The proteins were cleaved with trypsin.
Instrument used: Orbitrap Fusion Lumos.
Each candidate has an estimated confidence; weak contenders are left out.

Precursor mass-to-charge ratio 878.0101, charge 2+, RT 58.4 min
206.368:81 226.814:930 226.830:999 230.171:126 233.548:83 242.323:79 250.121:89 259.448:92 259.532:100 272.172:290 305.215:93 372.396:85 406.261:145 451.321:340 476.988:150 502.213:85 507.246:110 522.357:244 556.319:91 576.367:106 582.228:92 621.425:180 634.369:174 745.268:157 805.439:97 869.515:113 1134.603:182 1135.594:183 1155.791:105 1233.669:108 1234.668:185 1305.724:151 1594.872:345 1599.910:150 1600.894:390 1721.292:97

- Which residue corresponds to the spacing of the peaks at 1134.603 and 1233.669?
  A gap of 99.066 fits valine (V), residue mass 99.068.

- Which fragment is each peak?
  451.321: y1 | 522.357: y2 | 1134.603: b8 | 621.425: y3 | 634.369: b3 | 406.261: b1 | 1233.669: b9 | 805.439: b5 | 305.215: tag ion

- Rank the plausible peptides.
  (tmtpro)-TVEGNLSEVAK(tmtpro) (99%)

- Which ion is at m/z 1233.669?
  The ion b9 gives the peak at m/z 1233.669; it corresponds to the first 9 residues (TVEGNLSEV), charge 1+.

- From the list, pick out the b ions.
  b1, b3, b5, b8 and b9.

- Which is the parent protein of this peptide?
  Uncharacterized protein (Bd1473, Q6MMZ6), residues 55 to 65.

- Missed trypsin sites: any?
  No missed sites.